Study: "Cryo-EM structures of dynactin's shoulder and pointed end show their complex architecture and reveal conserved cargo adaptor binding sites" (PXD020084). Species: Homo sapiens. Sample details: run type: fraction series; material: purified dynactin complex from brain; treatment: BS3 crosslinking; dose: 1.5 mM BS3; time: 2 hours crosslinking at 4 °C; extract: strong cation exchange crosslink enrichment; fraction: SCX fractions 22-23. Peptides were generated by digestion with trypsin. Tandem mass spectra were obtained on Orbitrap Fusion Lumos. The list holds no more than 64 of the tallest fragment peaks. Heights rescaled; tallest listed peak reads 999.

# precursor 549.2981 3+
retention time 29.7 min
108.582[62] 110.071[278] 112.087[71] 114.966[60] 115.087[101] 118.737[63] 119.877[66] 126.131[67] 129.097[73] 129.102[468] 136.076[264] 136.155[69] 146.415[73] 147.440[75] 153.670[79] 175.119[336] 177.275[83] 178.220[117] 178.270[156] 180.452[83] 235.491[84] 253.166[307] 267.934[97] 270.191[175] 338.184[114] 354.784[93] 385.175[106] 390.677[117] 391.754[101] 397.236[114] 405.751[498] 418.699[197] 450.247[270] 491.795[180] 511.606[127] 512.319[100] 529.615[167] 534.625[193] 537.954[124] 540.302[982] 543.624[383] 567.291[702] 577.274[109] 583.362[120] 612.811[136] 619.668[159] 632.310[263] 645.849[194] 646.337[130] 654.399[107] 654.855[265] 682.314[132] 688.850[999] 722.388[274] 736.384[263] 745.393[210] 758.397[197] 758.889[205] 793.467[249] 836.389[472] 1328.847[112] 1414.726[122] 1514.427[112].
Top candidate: LRLEAARPGDAGTYR
Reliability: confident
Modified residues: none; Elemental formula: C70H116N24O22; Precursor mass error: +1.7 ppm; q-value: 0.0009; From protein: Immunoglobulin superfamily member 8 (IGSF8, Q969P0); Location: 391-405; Protein's organism: Homo sapiens; Measured neutral mass: 1644.872 Da
Ions assigned: 688.850: y13 2+, 540.302: b10 2+, 567.291: y5, 405.751: b7 2+, 836.389: y8, 543.624: parent-NH3 3+, 175.119: y1, 253.166: b2-NH3, 654.855: b13 2+, 136.076: immonium Y, 632.310: y12 2+, 736.384: b14 2+, 793.467: b7-NH3, 418.699: y8 2+, 645.849: b13-H2O 2+, 270.191: b2, 682.314: y6, 646.337: b13-NH3 2+, 511.606: y14 3+, 583.362: b5, 338.184: y2, 397.236: b7-NH3 2+, 654.399: b6, 512.319: b4, 112.087: immonium R-NH3